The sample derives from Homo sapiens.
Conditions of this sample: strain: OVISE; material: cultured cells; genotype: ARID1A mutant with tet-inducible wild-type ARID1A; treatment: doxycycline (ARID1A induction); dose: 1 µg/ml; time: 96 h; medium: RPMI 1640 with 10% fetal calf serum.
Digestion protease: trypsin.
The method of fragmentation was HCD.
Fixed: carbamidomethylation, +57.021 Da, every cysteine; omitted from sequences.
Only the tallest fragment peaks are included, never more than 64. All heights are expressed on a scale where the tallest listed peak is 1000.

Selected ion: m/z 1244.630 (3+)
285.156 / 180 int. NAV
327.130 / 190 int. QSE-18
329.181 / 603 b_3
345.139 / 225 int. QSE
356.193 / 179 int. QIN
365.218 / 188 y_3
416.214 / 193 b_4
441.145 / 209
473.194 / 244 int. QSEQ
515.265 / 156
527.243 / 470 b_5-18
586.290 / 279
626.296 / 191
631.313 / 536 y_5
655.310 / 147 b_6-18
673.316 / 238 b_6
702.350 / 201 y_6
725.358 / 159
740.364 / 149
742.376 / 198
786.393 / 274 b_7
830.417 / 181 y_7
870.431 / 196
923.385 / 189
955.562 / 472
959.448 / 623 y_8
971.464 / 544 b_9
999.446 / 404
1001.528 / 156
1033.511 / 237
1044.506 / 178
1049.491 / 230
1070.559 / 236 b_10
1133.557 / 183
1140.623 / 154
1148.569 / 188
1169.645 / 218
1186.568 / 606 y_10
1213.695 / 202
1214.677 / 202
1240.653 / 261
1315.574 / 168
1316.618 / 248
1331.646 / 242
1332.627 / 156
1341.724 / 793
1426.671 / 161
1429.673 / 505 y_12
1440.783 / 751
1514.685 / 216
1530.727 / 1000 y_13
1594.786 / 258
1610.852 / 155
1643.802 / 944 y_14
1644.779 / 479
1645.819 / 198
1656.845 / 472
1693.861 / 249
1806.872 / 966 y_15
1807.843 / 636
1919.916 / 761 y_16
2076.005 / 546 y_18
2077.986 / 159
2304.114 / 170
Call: SIQSEQINAVAWTNLGVLYLTNENIEQAHEAFK with an M+1 precursor, toss-up / SIQSEQINAVAWTN[+0.9840]LGVLYLTNENIEQAHEAFK, long shot
Taxon: Homo sapiens; Precursor neutral mass: 3730.868 Da (M+1 peak)